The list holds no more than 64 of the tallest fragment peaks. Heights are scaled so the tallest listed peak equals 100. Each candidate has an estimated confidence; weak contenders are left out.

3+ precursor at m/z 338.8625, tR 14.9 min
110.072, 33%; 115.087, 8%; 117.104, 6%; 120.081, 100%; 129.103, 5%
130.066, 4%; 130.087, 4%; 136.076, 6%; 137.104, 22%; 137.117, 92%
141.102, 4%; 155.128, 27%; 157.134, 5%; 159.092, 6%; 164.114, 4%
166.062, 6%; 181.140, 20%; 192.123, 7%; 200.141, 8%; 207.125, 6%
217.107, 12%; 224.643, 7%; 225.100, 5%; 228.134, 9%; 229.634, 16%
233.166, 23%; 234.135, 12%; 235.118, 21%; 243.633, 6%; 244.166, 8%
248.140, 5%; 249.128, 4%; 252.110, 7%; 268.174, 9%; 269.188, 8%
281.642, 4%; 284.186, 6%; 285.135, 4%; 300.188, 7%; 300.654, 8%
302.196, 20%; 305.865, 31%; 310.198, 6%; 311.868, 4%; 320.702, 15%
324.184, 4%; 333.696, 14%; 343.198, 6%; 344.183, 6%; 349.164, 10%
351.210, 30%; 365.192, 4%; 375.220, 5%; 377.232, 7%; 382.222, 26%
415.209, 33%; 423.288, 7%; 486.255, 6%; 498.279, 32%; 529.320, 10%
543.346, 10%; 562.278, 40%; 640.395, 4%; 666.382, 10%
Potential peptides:
* DK[+8.0142]PHNIFK[+8.0142] - confident, 99%
Modified residues: a heavy SILAC label on K2 and a heavy SILAC label on K8
Chemical formula: C34[13C]12H71N9[15N]4O12
Calculated mass: 1013.5629 Da
Precursor error: +2.7 ppm
Intensity explained: 45%
Backbone bonds with an ion: 6 of 7
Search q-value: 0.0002
Protein match: DnaJ homolog subfamily B member 1 (DNAJB1, P25685)
Protein's organism: Homo sapiens
Precursor neutral mass: 1013.566 Da
Residues whose order the peaks leave open: D1-K2
Peaks accounted for:
imm F 120.081
y1-H2O 137.117
imm H 110.072
y1 155.128
y6 2+ 382.222
b2-NH3 235.118
y2 302.196
y5 2+ 333.696
b2-H2O 234.135
y4 529.320
y5 666.382
PHN internal 349.164
b5 2+ 300.654
b4 2+ 243.633
y2-H2O 284.186
b4 486.255
HNI internal 365.192

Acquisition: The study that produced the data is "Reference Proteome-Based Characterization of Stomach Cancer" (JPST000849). Sample source (organism): Homo sapiens. Quantitative proteomic characterization of stomach (gastric) cancer cell lines using a SILAC-labelled reference proteome as an internal standard. Several gastric cancer cell lines (SNU-1, SNU-5, SNU-16, MKN-45, MKN-74) were analysed with replicates and peptide fractionation. Recorded for this sample: strain: SNU-16; material: cells; health: stomach cancer; fraction: fraction 6. The digestion used trypsin. Measured on Q Exactive (HCD).